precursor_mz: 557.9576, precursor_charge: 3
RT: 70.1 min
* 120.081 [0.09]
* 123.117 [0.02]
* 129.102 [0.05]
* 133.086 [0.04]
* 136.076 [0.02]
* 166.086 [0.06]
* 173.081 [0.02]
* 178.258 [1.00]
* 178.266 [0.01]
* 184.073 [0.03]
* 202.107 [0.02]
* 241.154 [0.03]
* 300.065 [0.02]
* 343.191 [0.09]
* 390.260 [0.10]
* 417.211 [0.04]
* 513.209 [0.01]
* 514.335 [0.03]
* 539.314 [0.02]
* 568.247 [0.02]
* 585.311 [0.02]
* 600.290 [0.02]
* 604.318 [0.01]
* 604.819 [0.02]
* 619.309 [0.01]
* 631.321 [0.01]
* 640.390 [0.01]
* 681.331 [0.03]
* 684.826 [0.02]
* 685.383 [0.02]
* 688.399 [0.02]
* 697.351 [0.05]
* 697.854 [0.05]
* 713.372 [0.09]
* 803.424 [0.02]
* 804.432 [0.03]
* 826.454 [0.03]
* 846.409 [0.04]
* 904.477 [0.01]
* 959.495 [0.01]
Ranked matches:
* ADARWILSQTHNIF	very likely
Mods: none
Error: -1.1 ppm
Explained intensity: 20%
Cleavages seen: 6 of 13
Species: Homo sapiens
Stretches of unproven order: A1-W5, S8-Q9, T10-N12
Labelled peaks:
* 120.081 [0.09] "immonium F"
* 123.117 [0.02] "?"
* 129.102 [0.05] "?"
* 133.086 [0.04] "?"
* 136.076 [0.02] "?"
* 166.086 [0.06] "y1"
* 173.081 [0.02] "?"
* 178.258 [1.00] "?"
* 178.266 [0.01] "?"
* 184.073 [0.03] "?"
* 202.107 [0.02] "?"
* 241.154 [0.03] "?"
* 300.065 [0.02] "?"
* 343.191 [0.09] "?"
* 390.260 [0.10] "?"
* 417.211 [0.04] "?"
* 513.209 [0.01] "?"
* 514.335 [0.03] "?"
* 539.314 [0.02] "?"
* 568.247 [0.02] "?"
* 585.311 [0.02] "?"
* 600.290 [0.02] "b5"
* 604.318 [0.01] "?"
* 604.819 [0.02] "?"
* 619.309 [0.01] "?"
* 631.321 [0.01] "y5"
* 640.390 [0.01] "?"
* 681.331 [0.03] "?"
* 684.826 [0.02] "?"
* 685.383 [0.02] "?"
* 688.399 [0.02] "?"
* 697.351 [0.05] "b12++"
* 697.854 [0.05] "b12++ isotope"
* 713.372 [0.09] "b6"
* 803.424 [0.02] "?"
* 804.432 [0.03] "?"
* 826.454 [0.03] "b7"
* 846.409 [0.04] "y7"
* 904.477 [0.01] "?"
* 959.495 [0.01] "y8"
Likely also present: TPSYVAFTDTERLIG (3+), giving b6 619.309, y6 688.399, y7 803.424, y8 904.477

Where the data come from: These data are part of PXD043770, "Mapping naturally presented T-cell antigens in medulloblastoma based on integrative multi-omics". Organism of origin: Homo sapiens. Experimental condition: material: brain tumor tissue; clinical group: medulloblastoma; extract: HLA class II immunoprecipitation (Tü39 and L243). No protease was used to prepare these peptides. Instrument = Orbitrap Fusion Lumos; fragmentation = HCD.